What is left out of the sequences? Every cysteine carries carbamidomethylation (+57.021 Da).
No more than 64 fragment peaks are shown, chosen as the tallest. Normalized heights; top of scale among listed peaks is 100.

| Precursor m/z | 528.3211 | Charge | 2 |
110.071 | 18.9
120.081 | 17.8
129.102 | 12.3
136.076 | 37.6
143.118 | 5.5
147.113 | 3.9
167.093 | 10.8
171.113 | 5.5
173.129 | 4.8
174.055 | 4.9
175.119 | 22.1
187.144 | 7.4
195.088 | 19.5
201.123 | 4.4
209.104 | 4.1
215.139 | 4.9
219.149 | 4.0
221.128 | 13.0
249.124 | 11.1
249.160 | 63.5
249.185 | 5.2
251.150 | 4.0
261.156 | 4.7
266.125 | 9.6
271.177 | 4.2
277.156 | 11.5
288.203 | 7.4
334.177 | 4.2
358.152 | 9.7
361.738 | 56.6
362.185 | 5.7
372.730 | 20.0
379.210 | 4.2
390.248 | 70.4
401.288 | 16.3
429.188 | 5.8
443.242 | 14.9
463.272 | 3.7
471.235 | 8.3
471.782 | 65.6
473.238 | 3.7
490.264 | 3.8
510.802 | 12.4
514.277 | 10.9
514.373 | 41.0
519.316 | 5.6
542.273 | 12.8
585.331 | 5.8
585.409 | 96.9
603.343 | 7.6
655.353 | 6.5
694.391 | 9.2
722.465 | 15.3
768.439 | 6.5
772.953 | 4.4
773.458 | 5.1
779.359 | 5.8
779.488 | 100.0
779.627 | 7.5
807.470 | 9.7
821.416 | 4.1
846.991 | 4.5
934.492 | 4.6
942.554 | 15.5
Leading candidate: LYGHAILLR (firm)
Calculated monoisotopic mass: 1054.6287 Da; Precursor mass error: -1.0 ppm; Intensity explained: 77%; Observed mass: 1054.628 Da; Termini: one end was not made by the enzyme; Order taken from the database: none
Peaks accounted for: 110.071 Imm-H; 136.076 Imm-Y; 167.093 GH-CO internal; 175.119 y1; 195.088 GH internal; 209.104 HA internal; 249.160 a2; 266.125 GHA internal; 271.177 y2-NH3; 277.156 b2; 288.203 y2; 334.177 b3; 358.152 YGH internal; 361.738 y6 2+; 379.210 GHAI internal; 390.248 y7 2+; 401.288 y3; 429.188 YGHA internal; 443.242 a4; 463.272 y8-NH3 2+; 471.235 b4; 471.782 y8 2+; 514.277 a5; 514.373 y4; 519.316 parent-H2O 2+; 542.273 b5; 585.409 y5; 655.353 b6; 722.465 y6; 768.439 b7; 779.488 y7; 942.554 y8

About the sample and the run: In terms of species, the sample is from Mus musculus. Tibialis anterior muscles pooled per group (3-6 mice), proteins extracted and trypsin digested, diGly (K-ε-GG) peptides enriched with the PTMScan Ubiquitin Remnant Motif kit, LC-MS/MS on Orbitrap Fusion Lumos. Sample details: material: tibialis anterior muscle (pooled); extract: diGly (K-ε-GG) ubiquitin remnant peptide enrichment. Proteins were subjected to digestion with trypsin. These are HCD spectra acquired on Orbitrap Fusion Lumos.